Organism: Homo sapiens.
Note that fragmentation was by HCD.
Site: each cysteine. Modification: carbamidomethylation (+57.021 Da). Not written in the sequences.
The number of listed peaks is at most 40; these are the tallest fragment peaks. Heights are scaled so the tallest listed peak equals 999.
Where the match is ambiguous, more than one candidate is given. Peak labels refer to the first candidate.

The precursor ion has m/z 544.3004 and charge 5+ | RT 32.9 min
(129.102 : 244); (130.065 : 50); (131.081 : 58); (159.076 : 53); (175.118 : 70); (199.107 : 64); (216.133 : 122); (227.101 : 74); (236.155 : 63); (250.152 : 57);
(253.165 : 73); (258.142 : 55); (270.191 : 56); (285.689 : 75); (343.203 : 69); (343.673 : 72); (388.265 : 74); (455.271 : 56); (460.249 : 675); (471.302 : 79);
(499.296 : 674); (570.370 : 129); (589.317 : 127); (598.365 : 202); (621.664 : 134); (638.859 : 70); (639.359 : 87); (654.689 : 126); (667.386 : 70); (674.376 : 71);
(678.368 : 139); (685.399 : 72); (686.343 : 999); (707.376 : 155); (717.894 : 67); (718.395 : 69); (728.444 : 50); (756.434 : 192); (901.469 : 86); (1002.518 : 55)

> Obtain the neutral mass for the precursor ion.
The calculation (m/z − 1.00728) × 5 returns 2716.466 Da.

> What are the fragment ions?
175.12: y1
460.25: y4
686.34: y6
343.67: y6(2+)
901.47: y8
1002.52: y9
621.66: y15(3+)
654.69: y16(3+)
678.37: y17(3+)
707.38: y18(3+)
270.19: b2
499.30: b4
250.15: b4(2+)
598.37: b5
685.40: b6
343.20: b6(2+)
756.43: b7
253.17: b2-NH3
667.39: b6-H2O
471.30: a4
570.37: a5
131.08: int SA-CO
159.08: int SA
199.11: int PE-CO
216.13: int SK
227.10: int PE
258.14: int VSA

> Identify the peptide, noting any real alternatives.
IRTQVSAVVQRKYWTSKPEPSTR (99%)

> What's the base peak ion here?
For m/z 686.343, the assignment is y6: the last 6 residues (PEPSTR), charge 1+.

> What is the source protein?
Tripartite motif-containing protein 16 (TRIM16, O95361), residues 343 to 365.